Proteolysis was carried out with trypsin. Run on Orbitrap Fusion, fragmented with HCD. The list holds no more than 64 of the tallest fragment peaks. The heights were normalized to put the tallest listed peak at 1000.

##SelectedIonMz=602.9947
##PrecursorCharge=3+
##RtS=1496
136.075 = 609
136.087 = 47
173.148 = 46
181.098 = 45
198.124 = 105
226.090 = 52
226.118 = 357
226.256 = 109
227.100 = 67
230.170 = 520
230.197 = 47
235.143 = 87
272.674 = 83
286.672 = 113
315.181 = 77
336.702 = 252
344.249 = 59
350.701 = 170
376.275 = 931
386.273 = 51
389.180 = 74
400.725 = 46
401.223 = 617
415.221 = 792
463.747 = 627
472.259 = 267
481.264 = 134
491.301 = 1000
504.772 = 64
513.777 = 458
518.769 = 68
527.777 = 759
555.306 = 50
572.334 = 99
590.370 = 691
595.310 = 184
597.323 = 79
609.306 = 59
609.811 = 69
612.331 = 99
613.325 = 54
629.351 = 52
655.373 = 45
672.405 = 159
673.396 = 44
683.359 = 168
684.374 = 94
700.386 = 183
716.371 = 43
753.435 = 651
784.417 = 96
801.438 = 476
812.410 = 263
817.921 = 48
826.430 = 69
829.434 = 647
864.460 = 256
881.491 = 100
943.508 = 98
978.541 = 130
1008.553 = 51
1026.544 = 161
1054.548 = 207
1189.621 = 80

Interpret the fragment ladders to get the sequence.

The precursor m/z of 602.9947 at charge 3+ translates to a neutral mass of 1805.962 Da.

Series: y; read from: C-terminus; start: water plus a proton (19.018):
y1 376.275: +357.257 = K(+229.16)
y2 491.301: +115.026 = D
y3 590.370: +99.069 = V
y4 753.435: +163.065 = Y
y5 881.491: +128.056 = Q
y6 978.541: +97.050 = P
What remains between the final y ion and the whole peptide (MH+)? 828.43 = a stretch that the mass alone does not identify

From a start of one proton (1.007), the b ions read from the N-terminal end:
b1 386.273: +385.266 = R with the terminal +229.16
b 572.334: +186.061 = maybe W, or A + D, or E + G; order not shown
b 629.351: +57.017 = G
b 700.386: +71.035 = A
b 829.434: +129.048 = E
b 1054.548: +225.114 = maybe P + Q; order not shown

What the steps support is (+229.16)-R<186.061>GAEPQYVDK(+229.16); they leave the rest open.

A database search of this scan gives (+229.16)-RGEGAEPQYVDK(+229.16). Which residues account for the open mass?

GE accounts for the 186.061 gap (calc. 186.064).
Its calculated mass is 1805.968 Da, and the precursor gives 1805.962.

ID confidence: 99%
Annotated peaks: imm Y 136.075, int. PQ-CO 198.124, int. PQ 226.118, int. EP 227.100, tag ion 230.170, b3²⁺ 286.672, b4²⁺ 315.181, b5²⁺ 350.701, y1 376.275, b1 386.273, int. PQY 389.180, b6²⁺ 415.221, b7²⁺ 463.747, y6-NH3²⁺ 481.264, y2 491.301, b8-H2O²⁺ 518.769, b8²⁺ 527.777, b3-NH3 555.306, b3 572.334, y3 590.370, precursor-NH3³⁺ 597.323, b9²⁺ 609.306, y9-NH3²⁺ 609.811, b4-NH3 612.331, b4 629.351, b5-NH3 683.359, b5 700.386, y4 753.435, a6 801.438, b6-NH3 812.410, b6 829.434, y5-NH3 864.460, y5 881.491, y6 978.541, a8 1026.544, b8 1054.548